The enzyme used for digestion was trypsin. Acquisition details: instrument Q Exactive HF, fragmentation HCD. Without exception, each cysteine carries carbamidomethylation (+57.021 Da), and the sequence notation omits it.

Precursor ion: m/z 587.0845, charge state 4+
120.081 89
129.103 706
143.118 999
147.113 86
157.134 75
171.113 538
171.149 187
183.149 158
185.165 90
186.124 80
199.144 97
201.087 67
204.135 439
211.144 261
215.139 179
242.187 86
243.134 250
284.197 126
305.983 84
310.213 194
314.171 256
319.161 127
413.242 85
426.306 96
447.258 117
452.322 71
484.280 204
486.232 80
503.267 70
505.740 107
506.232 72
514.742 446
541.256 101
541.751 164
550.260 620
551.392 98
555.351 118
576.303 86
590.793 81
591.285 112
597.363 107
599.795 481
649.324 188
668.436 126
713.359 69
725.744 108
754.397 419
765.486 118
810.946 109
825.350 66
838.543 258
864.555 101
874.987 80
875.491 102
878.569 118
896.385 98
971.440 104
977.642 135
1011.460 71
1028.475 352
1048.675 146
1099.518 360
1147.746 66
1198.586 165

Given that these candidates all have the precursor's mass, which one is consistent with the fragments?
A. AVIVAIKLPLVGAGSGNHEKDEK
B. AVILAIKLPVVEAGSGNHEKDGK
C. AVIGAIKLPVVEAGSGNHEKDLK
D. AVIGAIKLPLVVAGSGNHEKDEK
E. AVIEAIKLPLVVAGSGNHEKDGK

Candidate E, AVIEAIKLPLVVAGSGNHEKDGK.

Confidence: almost certain
Labelled peaks: 129.10 [y1-H2O] | 143.12 [a2] | 147.11 [y1] | 171.11 [b2] | 171.15 [int(VV-CO)] | 183.15 [int(LP-CO)] | 186.12 [y2-H2O] | 199.14 [int(VV)] | 201.09 [int(EA)] | 204.14 [y2] | 211.14 [int(LP)] | 215.14 [int(IE-CO)] | 242.19 [int(IK)] | 243.13 [int(IE)] | 284.20 [b3] | 310.21 [int(PLV)] | 314.17 [int(IEA)] | 319.16 [y3] | 413.24 [b4] | 426.31 [int(AIKL)] | 447.26 [y4] | 452.32 [int(IKLP)] | 484.28 [b5] | 486.23 [y9++] | 503.27 [y15+++] | 505.74 [y10-H2O++] | 506.23 [y10-NH3++] | 514.74 [y10++] | 541.26 [y11-H2O++] | 541.75 [y11-NH3++] | 550.26 [y11++] | 576.30 [y5] | 590.79 [y12-H2O++] | 591.29 [y12-NH3++] | 597.36 [b6] | 599.80 [y12++] | 649.32 [y13++] | 713.36 [y6] | 725.74 [y21+++] | 754.40 [y15++] | 810.95 [y16++] | 838.54 [b8] | 874.99 [y17++] | 875.49 [y17++ 13C] | 1011.46 [y10-NH3] | 1028.48 [y10] | 1048.68 [b10] | 1099.52 [y11] | 1147.75 [b11] | 1198.59 [y12]